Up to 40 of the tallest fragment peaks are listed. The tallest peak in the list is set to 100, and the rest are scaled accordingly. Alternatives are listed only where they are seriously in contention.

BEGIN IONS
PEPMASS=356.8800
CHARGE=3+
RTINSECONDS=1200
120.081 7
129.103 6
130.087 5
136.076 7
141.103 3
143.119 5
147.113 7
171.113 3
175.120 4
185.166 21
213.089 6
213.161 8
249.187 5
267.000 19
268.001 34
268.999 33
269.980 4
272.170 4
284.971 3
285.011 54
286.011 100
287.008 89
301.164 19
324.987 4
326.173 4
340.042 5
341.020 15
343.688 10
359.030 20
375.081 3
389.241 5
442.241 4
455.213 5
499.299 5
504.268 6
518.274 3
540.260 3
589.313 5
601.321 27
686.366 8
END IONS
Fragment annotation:
| m/z | ion |
|---|---|
| 120.08 | F immonium |
| 129.10 | y1-H2O |
| 130.09 | y1-NH3 |
| 147.11 | y1 |
| 185.17 | a2 |
| 213.16 | b2 |
| 343.69 | y6²⁺ |
| 518.27 | y4 |
| 589.31 | y5 |
| 686.37 | y6 |
Assignment: VIVAPASHFK, very likely
Calculated mass: 1067.6128 Da
Error: +5.0 ppm
Intensity explained: 14%
Cleavages seen: 5 of 9
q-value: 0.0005
Species: Saccharomyces cerevisiae
Neutral mass: 1067.618 Da
Residues the ladder does not order: V1-I2, V3-A4, S7-F9

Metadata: Taxonomy: Saccharomyces cerevisiae. Sample conditions: material: mitochondria; genotype: wild type; method: Orbitrap Exploris 480, DDA positive mode. For digestion, trypsin was used. Which fragmentation method? HCD.